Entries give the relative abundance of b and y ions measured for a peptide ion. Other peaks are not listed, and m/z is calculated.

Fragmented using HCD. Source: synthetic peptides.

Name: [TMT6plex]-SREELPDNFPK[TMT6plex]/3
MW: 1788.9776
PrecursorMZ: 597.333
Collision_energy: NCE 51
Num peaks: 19
237.16 25 b2++
301.68 16 b3++
317.20 27 b1
366.20 57 b4++
376.28 81 y1
422.74 7 b5++
471.27 8 b6++
473.33 100 y2
528.78 25 b7++
585.80 3 b8++
602.35 11 b3
620.40 4 y3
659.35 4 y9++
731.39 31 b4
734.44 1 y4
844.47 5 b5
941.53 1 b6
1056.55 16 b7
1170.60 4 b8

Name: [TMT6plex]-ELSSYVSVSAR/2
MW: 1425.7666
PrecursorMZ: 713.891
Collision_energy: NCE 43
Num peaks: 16
175.12 100 y1
246.16 12 y2
333.19 14 y3
359.21 83 b1
472.30 28 b2
519.29 13 y5
559.33 26 b3
618.36 21 y6
646.36 56 b4
781.42 33 y7
809.42 58 b5
868.45 15 y8
908.49 22 b6
955.48 14 y9
995.52 16 b7
1068.57 23 y10

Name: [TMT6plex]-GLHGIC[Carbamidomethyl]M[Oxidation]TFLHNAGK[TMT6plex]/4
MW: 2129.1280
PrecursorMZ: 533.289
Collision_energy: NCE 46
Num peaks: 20
269.17 65 b3++
287.19 36 b1
297.68 62 b4++
354.22 18 b5++
376.28 31 y1
378.22 11 y5++
400.28 100 b2
433.30 45 y2
434.24 29 b6++
504.33 47 y3
507.76 9 b7++
537.33 25 b3
558.28 2 b8++
594.36 45 b4
618.38 48 y4
707.44 20 b5
755.44 13 y5
867.47 4 b6
868.52 4 y6
1423.70 1 y10

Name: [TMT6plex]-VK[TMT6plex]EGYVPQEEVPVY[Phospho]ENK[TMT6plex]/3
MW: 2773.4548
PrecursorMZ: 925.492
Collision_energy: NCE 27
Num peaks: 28
376.28 3 y1
408.27 3 b3++
490.32 4 y2
518.32 7 b5++
529.76 97 y6++
567.85 40 b6++
579.29 9 y7++
616.38 2 b7++
619.36 4 y3
680.41 9 b8++
744.93 13 b9++
809.45 54 b10++
820.89 22 y11++
858.98 100 b11++
862.39 7 y4
870.43 1 y12++
907.51 1 b12++
957.04 3 b13++
961.46 2 y5
1035.62 3 b5
1058.51 58 y6
1134.69 19 b6
1157.58 4 y7
1286.62 1 y8
1415.67 1 y9
1617.89 2 b10
1640.78 4 y11
1716.96 7 b11

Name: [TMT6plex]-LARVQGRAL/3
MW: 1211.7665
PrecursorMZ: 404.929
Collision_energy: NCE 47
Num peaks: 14
132.10 31 y1
203.14 14 y2
285.70 28 b3++
335.23 3 b4++
343.25 100 b1
359.24 3 y3
399.26 9 b5++
400.25 6 y7++
414.29 56 b2
416.26 25 y4
427.77 12 b6++
435.77 14 y8++
544.32 24 y5
643.39 17 y6

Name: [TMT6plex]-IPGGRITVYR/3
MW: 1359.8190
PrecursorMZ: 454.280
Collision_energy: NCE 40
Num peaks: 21
175.12 85 y1
338.18 19 y2
343.25 100 b1
355.73 23 b5++
404.25 2 y6++
412.27 3 b6++
432.76 2 y7++
437.25 18 y3
440.31 2 b2
461.27 4 y8++
462.80 18 b7++
497.33 13 b3
509.79 65 y9++
512.33 8 b8++
538.30 52 y4
554.35 14 b4
593.86 4 b9++
651.38 27 y5
864.51 1 y7
924.58 1 b7
1018.58 4 y9

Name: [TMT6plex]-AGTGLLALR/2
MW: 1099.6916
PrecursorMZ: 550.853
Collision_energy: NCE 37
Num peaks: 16
175.12 95 y1
288.20 6 y2
301.21 18 b1
358.23 7 b2
359.24 7 y3
459.28 7 b3
472.32 4 y4
516.30 32 b4
585.41 2 y5
629.38 100 b5
642.43 10 y6
742.47 70 b6
743.48 23 y7
800.50 32 y8
813.50 77 b7
926.59 21 b8

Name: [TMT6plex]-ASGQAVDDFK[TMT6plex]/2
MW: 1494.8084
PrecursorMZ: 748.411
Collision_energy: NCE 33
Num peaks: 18
301.21 30 b1
376.28 22 y1
388.24 17 b2
445.26 9 b3
523.34 100 y2
573.32 23 b4
638.37 43 y3
644.36 23 b5
743.42 19 b6
753.40 20 y4
852.47 11 y5
858.45 32 b7
923.50 12 y6
973.48 51 b8
1051.56 1 y7
1108.58 6 y8
1120.55 5 b9
1195.62 11 y9

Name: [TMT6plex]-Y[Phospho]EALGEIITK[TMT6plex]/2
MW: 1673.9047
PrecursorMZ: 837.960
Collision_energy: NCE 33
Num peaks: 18
376.28 100 y1
473.20 33 b1
477.32 94 y2
590.41 57 y3
602.24 50 b2
673.28 52 b3
703.49 37 y4
786.36 63 b4
832.53 14 y5
843.39 23 b5
889.56 65 y6
972.43 53 b6
1002.64 24 y7
1073.68 23 y8
1085.51 46 b7
1198.60 33 b8
1202.72 20 y9
1299.64 6 b9

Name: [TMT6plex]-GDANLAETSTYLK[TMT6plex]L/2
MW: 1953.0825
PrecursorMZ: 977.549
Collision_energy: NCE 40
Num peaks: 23
287.19 13 b1
402.22 100 b2
473.26 28 b3
489.36 52 y2
587.30 99 b4
602.44 22 y3
700.38 47 b5
765.51 12 y4
771.42 35 b6
866.55 7 y5
900.46 30 b7
912.00 3 b13++
953.59 6 y6
1001.51 11 b8
1054.63 7 y7
1088.54 6 b9
1183.68 4 y8
1189.59 5 b10
1254.71 5 y9
1352.65 4 b11
1367.80 2 y10
1465.74 3 b12
1552.88 1 y12

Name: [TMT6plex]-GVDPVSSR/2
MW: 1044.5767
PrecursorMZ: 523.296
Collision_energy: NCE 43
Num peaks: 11
175.12 51 y1
262.15 5 y2
287.19 18 b1
349.18 4 y3
386.26 19 b2
448.25 1 y4
501.29 85 b3
545.30 100 y5
598.34 14 b4
660.33 1 y6
697.41 4 b5